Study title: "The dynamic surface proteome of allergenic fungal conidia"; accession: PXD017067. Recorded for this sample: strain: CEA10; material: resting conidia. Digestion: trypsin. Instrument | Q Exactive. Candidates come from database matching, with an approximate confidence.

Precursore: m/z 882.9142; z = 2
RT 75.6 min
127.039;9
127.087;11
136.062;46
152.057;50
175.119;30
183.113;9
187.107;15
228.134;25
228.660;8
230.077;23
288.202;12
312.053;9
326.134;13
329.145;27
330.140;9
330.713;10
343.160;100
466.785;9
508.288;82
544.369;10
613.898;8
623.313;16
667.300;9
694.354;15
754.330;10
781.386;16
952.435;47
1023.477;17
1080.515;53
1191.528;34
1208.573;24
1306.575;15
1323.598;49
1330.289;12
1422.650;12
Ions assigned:
175.119  y1
228.134  b2
230.077  int(ND)
288.202  y2
326.134  b3-NH3
329.145  int(NDV)
330.140  int(AGNS)
343.160  b3
508.288  y4
623.313  y5
667.300  b6-H2O
694.354  y6
781.386  y7
952.435  y9
1023.477  y10
1080.515  y11
1191.528  y12-NH3
1208.573  y12
1306.575  y13-NH3
1323.598  y13
1422.650  y14
First choice: INDVDQGAGNSADGYIR [99%]
Modified residues: none | Chemical formula: C72H113N23O29 | Monoisotopic mass: 1763.8075 Da | Precursor error: +3.6 ppm | Matched intensity: 74% | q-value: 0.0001 | Peptide ends: one end was not made by the enzyme | Order not shown by the fragments: I1-N2, G9-N10, G14-Y15